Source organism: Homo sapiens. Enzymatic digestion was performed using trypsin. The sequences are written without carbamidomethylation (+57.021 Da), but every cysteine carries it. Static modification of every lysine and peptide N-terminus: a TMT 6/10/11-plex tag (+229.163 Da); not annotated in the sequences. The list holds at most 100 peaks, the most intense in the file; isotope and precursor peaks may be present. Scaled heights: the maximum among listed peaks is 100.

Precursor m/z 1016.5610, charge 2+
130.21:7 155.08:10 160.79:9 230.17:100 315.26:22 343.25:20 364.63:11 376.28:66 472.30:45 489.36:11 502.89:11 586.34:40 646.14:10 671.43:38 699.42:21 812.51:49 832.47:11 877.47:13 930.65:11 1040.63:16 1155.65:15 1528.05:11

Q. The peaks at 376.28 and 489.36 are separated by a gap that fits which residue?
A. The spacing comes out at 113.08. That corresponds to leucine or isoleucine (L/I), residue mass 113.08.

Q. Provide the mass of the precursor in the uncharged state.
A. 2031.107 Da; that is (m/z − 1.00728) times 2.

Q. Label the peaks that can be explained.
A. 230.17 tag ion | 376.28 y1 | 812.51 b5 | 472.30 b2 | 586.34 b3 | 671.43 a4 | 315.26 a1 | 699.42 b4 | 343.25 b1 | 1040.63 b7 | 1155.65 b8 | 877.47 y5 | 489.36 y2

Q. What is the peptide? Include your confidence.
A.
#1 LENILLDDNCNIK 99%

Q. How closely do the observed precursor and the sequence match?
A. The calculated value is m/z 1016.5611, and the resulting error is -0.1 ppm.

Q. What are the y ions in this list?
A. y1, y2 and y5.